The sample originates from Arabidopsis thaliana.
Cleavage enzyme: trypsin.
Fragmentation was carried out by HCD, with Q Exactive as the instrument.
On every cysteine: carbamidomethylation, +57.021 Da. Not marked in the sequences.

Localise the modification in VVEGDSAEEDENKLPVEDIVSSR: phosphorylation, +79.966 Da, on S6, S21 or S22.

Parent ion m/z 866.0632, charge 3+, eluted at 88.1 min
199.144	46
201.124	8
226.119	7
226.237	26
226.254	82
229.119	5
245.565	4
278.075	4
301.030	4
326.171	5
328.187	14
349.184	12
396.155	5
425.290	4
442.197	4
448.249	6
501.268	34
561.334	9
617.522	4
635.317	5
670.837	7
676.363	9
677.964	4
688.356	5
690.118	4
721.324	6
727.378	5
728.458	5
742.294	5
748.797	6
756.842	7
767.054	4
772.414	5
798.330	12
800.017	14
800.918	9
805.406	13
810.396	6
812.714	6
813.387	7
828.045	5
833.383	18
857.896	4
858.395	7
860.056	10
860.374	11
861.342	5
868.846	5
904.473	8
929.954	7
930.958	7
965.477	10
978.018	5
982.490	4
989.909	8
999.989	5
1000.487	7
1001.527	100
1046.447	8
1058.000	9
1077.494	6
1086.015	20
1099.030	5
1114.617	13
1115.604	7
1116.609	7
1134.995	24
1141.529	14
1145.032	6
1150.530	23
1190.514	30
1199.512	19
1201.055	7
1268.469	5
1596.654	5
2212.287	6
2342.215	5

Compatible with y9++ at 501.268, y9 at 1001.527 and y10 at 1114.617: S6. Not compatible: S21. A fit to y9++ at 501.268, y9 at 1001.527 and y10 at 1114.617 is obtained with S6 and not with S22. The modified site is S6, giving VVEGDS[+79.9663]AEEDENKLPVEDIVSSR.

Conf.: 99%
Ions assigned:
| m/z | ion |
|---|---|
| 1001.527 | y9 |
| 199.144 | b2 |
| 501.268 | y9++ |
| 1190.514 | y21-H2O++ |
| 1134.995 | y20++ |
| 1150.530 | y21-H3PO4++ |
| 1086.015 | y20-H3PO4++ |
| 1199.512 | y21++ |
| 328.187 | b3 |
| 800.017 | y21+++ |
| 1114.617 | y10 |
| 805.406 | y7 |
| 798.330 | b14++ |
| 349.184 | y3 |
| 860.374 | p-NH3+++ |
| 965.477 | y17++ |
| 860.056 | p-H2O+++ |
| 676.363 | y6 |
| 561.334 | y5 |
| 800.918 | y14++ |
| 904.473 | y8 |
| 201.124 | int VE-CO |
| 1000.487 | y18-H3PO4++ M+1 |
| 929.954 | y16++ |
| 448.249 | y4 |
| 999.989 | y18-H3PO4++ |
| 326.171 | int PVE |
| 229.119 | int VE |